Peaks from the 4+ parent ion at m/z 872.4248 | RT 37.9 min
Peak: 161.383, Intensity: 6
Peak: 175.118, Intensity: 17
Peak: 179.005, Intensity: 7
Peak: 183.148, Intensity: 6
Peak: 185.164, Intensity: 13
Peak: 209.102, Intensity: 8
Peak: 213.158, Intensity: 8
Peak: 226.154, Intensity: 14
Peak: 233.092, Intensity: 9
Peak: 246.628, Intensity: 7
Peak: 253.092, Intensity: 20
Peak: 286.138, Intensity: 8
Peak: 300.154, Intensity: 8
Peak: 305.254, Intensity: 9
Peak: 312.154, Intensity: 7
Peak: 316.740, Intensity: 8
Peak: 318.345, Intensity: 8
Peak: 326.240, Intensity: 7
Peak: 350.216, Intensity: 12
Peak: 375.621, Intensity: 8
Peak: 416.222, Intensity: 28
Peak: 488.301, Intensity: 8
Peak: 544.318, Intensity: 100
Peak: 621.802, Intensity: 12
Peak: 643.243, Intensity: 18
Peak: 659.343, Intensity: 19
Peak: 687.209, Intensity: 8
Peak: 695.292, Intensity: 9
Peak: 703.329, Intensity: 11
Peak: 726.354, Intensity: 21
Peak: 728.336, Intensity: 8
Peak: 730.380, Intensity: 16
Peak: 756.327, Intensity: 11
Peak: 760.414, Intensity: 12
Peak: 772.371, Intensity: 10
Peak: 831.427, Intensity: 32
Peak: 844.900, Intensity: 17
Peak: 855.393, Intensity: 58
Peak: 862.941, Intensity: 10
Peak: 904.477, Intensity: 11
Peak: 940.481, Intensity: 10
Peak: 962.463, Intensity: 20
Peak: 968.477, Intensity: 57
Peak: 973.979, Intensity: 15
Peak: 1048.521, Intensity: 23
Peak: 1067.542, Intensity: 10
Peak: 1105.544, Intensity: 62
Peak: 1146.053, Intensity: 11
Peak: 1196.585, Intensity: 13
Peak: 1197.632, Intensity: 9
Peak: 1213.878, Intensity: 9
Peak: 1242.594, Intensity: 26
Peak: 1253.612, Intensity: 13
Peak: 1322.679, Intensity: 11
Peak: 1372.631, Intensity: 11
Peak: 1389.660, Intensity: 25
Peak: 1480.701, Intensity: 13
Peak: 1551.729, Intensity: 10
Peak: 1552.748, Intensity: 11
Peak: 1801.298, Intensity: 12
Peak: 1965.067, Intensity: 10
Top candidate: VIHDNFEIVEGLMTTVHATTSTQMTADGPSRK
How sure: 0.99
Modified residues: none; Formula: C148H240N42O51S2; Calculated mass: 3485.6919 Da; Explained intensity: 54%; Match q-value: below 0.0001; Protein: Glyceraldehyde-3-phosphate dehydrogenase (Fjoh_4590, A5FB24); Residues: 162-193; Protein's organism: Flavobacterium johnsoniae
Fragment ions:
a2 185.164
int HA 209.102
b2 213.158
int MT 233.092
int HD 253.092
int VEG 286.138
int EGL 300.154
b3 350.216
y8 2+ 416.222
y5 544.318
y6 659.343
b6 726.354
y7 730.380
y8 831.427
y16 2+ 844.900
b7 855.393
a8 940.481
y9 962.463
b8 968.477
b9 1067.542
y22 2+ 1146.053
b10 1196.585
b11 1253.612
y14 1480.701
y15 1551.729

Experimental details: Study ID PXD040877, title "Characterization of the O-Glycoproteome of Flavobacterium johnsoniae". The sample derives from Flavobacterium johnsoniae UW101. Sample details: strain: UW101; material: soluble fraction; extract: SDS-PAGE gel bands, trypsin digest. The proteins were cleaved with trypsin. Mass spectrometer used: Orbitrap Fusion Lumos.